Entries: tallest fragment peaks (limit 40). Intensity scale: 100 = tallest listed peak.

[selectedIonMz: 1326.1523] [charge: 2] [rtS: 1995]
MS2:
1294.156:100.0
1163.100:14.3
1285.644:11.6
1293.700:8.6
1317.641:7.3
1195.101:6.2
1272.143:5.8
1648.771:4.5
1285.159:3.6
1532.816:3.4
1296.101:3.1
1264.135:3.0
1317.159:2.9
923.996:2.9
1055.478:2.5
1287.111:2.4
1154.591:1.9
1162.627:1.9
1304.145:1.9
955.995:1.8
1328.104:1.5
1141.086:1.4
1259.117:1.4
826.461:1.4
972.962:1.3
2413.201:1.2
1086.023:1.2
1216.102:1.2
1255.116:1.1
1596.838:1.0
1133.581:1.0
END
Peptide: FDTTFESARPTQTH(cam)M(ox)ALVQLER, very low; or FDTTFESARPTQTHM(ox)ALVQLE(cam)R, very low
Fragment ions (top candidate): y16-CH4SO^2+ (923.996), y16^2+ (955.995), b9 (1055.478), y20-CH4SO^2+ (1163.100), y20^2+ (1195.101), prec-CH4SO^2+ (1294.156), prec-H2O^2+ (1317.159), prec-NH3^2+ (1317.641), y13-CH4SO (1532.816), y13 (1596.838)

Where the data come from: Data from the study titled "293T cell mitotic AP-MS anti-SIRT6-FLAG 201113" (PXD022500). Organism: Homo sapiens. Paclitaxel-arrested 293T cells lysed, anti-FLAG immunoprecipitation, SDS-PAGE, in-gel tryptic digestion; nano-LC C18 120 min gradient, Q Exactive HF-X DDA, ion trap CID MS/MS; Sequest HT/Proteome Discoverer and SAINT scoring. Recorded for this sample: strain: HEK293T; material: cells; treatment: paclitaxel (mitotic arrest); time: mitosis; medium: DMEM with 10% fetal bovine serum; extract: anti-FLAG immunoprecipitation, in-gel digest. The enzyme used for digestion was trypsin. Fragmentation was done with HCD.